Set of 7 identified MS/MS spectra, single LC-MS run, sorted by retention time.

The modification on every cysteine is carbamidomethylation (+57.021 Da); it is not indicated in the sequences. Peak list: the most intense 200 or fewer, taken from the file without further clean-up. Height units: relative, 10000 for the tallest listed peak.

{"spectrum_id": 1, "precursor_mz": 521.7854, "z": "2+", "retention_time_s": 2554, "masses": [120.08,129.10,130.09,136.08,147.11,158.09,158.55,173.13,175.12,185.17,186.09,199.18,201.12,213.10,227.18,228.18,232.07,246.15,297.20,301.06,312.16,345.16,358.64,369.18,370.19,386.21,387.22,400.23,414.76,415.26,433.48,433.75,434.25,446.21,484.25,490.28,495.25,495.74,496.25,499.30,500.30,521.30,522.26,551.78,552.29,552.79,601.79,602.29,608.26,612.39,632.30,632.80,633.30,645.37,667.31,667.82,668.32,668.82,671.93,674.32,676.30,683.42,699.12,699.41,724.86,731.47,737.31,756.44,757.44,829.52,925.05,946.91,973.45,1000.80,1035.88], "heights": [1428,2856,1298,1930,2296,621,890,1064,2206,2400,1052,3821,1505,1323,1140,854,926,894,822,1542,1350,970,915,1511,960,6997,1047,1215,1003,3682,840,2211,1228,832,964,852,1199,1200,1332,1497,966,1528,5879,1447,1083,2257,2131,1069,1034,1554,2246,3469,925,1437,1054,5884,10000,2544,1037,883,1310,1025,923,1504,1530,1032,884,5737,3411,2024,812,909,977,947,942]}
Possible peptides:
1. ASQGSLLPGGR (0.99)
Fragment matches: 386.21 [y4], 756.44 [y8], 757.44 [y8 isotope], 433.75 [y9-H2O++], 175.12 [y1], 612.39 [y6], 369.18 [y4-NH3], 699.41 [y7], 499.30 [y5], 434.25 [y9-H2O++ isotope], 387.22 [y4 isotope], 158.09 [y1-NH3]

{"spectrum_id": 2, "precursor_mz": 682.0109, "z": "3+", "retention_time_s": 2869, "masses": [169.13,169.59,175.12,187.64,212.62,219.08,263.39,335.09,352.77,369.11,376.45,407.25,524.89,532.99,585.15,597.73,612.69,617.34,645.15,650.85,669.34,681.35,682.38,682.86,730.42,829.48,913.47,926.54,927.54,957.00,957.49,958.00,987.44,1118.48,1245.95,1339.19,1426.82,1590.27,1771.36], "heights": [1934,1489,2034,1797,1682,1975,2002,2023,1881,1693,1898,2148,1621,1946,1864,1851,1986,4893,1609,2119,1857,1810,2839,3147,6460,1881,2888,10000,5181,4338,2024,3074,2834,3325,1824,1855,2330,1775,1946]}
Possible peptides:
1. MSMANRGQNQPVLNITNR (0.90)
Fragment matches: 926.54 [y8], 730.42 [y6], 927.54 [y8 isotope], 617.34 [y5], 957.00 [y17++], 1118.48 [b10], 913.47 [y16++], 175.12 [y1], 219.08 [b2], 829.48 [y7]

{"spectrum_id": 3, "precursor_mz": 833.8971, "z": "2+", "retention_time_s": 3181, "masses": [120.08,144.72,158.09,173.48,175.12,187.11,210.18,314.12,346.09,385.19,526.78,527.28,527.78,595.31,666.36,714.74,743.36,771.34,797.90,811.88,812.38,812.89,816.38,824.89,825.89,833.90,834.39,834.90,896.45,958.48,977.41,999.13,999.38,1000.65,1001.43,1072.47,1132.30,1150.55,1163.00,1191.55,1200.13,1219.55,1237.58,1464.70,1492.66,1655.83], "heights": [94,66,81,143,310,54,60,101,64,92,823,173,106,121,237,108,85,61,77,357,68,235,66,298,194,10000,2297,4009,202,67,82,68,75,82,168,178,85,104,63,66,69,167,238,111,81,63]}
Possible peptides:
1. [Gln->pyro-Glu]-QAMVSDRTEAFTTAR (0.99)
Fragment matches: 833.90 [prec++], 834.90 [prec++ 2nd isotope], 834.39 [prec++ isotope], 526.78 [y9++], 175.12 [y1], 824.89 [prec-H2O++], 1237.58 [y11-NH3], 666.36 [y6], 896.45 [y8], 1072.47 [b10], 527.28 [y9++ isotope], 1001.43 [b9], 1219.55 [b11], 595.31 [y5], 527.78 [y9++ 2nd isotope], 1150.55 [y10-NH3], 314.12 [b3], 120.08 [immonium F], 158.09 [y1-NH3], 1492.66 [b14], 1191.55 [a11], 771.34 [b7]

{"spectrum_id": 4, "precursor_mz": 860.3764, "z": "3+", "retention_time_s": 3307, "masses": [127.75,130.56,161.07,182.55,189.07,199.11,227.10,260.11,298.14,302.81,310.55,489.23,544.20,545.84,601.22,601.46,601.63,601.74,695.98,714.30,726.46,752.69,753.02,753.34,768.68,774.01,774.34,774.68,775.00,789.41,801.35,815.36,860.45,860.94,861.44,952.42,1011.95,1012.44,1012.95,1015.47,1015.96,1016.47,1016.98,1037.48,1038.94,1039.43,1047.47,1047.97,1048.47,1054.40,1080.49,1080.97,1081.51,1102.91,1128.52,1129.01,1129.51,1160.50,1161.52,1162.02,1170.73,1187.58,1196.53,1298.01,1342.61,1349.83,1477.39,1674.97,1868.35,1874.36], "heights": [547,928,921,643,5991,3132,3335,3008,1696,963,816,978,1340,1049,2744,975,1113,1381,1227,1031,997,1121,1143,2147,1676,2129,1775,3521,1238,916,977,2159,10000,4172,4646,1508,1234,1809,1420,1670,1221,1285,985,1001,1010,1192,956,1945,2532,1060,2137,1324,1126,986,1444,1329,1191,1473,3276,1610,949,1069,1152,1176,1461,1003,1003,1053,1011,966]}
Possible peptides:
1. MGAPEAGM[Oxidation]AEYLFDKHTLGHGDES (0.90)
Fragment matches: 189.07 [b2], 774.68 [y21+++ 2nd isotope], 260.11 [b3], 601.22 [y6], 1048.47 [y19++ 2nd isotope], 815.36 [y8], 1080.49 [y10], 774.01 [y21+++], 1047.97 [y19++ isotope], 774.34 [y21+++ isotope], 298.14 [internal APE], 1015.47 [y19-CH4SO++], 952.42 [y9], 1160.50 [y21++], 1342.61 [y12], 1128.52 [y21-CH4SO++], 544.20 [y5], 1129.01 [y21-CH4SO++ isotope], 1016.47 [y19-CH4SO++ 2nd isotope], 1011.95 [y18++], 1015.96 [y19-CH4SO++ isotope], 1129.51 [y21-CH4SO++ 2nd isotope], 714.30 [y7], 1038.94 [y19-NH3++], 1016.98 [y19-CH4SO++ 3rd isotope], 801.35 [y14-NH3++], 1047.47 [y19++], 161.07 [a2]

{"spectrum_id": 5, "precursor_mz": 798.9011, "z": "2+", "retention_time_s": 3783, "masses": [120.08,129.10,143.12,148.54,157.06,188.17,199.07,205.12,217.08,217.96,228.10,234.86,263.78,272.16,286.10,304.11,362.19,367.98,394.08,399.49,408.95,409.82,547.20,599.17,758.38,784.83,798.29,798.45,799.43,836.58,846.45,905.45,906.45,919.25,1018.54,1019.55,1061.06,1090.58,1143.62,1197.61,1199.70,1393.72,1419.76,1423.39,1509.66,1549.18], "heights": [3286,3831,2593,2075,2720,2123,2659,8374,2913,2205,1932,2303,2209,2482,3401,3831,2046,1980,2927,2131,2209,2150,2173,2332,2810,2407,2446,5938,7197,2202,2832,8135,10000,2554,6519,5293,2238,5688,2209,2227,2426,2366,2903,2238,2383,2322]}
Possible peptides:
1. KAAVQMEFLASSESV (0.90)
Fragment matches: 205.12 [y2], 905.45 [b8], 1018.54 [b9], 1019.55 [b9 isotope], 304.11 [internal SSE], 286.10 [internal SSE-H2O], 120.08 [immonium F], 758.38 [b7]

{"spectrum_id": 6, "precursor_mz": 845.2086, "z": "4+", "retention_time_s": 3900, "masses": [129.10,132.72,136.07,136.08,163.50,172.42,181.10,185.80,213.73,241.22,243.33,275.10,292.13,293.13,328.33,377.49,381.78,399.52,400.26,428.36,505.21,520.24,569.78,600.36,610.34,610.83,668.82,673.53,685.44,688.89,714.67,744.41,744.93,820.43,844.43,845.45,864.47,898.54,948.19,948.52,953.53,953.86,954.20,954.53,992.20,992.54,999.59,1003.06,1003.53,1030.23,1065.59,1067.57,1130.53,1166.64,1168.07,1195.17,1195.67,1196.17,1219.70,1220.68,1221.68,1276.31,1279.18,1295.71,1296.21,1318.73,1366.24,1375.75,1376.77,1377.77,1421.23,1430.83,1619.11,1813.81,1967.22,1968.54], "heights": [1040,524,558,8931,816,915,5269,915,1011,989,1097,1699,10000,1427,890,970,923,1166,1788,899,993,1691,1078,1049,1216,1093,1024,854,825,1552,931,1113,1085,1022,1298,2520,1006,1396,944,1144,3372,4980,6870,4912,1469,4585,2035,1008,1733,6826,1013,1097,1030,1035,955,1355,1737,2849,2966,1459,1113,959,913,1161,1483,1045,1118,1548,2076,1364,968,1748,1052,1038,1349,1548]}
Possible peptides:
1. YQLDPTASISAKVNNSSLIGVGYTQTLRPGVK (0.90)
Fragment matches: 292.13 [b2], 136.08 [immonium Y], 954.20 [y28+++ 2nd isotope], 953.86 [y28+++ isotope], 954.53 [y28+++ 3rd isotope], 953.53 [y28+++], 1219.70 [y11], 1196.17 [y23++ 2nd isotope], 1376.77 [y13 isotope], 999.59 [y9], 400.26 [y4], 1195.67 [y23++ isotope], 275.10 [b2-NH3], 520.24 [b4], 1375.75 [y13], 293.13 [b2 isotope], 898.54 [y8], 1377.77 [y13 2nd isotope], 1195.17 [y23++], 610.34 [y11++], 744.41 [y21+++], 744.93 [y14++], 1318.73 [y12], 129.10 [y1-H2O], 1130.53 [b11-NH3]

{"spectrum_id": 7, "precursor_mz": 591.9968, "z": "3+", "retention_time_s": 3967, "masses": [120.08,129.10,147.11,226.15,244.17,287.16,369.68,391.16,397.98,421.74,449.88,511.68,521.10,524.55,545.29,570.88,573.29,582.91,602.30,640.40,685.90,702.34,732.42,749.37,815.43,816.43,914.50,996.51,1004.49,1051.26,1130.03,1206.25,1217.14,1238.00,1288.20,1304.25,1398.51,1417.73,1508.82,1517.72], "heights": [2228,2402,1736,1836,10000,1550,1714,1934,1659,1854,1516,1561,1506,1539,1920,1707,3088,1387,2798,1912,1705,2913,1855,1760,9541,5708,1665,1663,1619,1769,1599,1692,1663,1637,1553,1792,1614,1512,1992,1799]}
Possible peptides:
1. ITSRDIEVQDFLIPK (0.99)
Fragment matches: 244.17 [y2], 815.43 [b7], 816.43 [b7 isotope], 573.29 [b5], 129.10 [y1-H2O], 120.08 [immonium F], 391.16 [internal QDF], 732.42 [y6], 421.74 [y7-H2O++], 226.15 [y2-H2O], 147.11 [y1], 914.50 [b8], 287.16 [b5++], 1417.73 [b12]

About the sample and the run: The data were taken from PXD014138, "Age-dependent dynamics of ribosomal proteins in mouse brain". Organism of origin: Mus musculus. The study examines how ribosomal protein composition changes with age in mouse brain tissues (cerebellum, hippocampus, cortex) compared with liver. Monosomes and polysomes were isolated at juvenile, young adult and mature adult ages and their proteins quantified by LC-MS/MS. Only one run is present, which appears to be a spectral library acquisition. Proteins were proteolysed with trypsin. Source instrument: Orbitrap Fusion.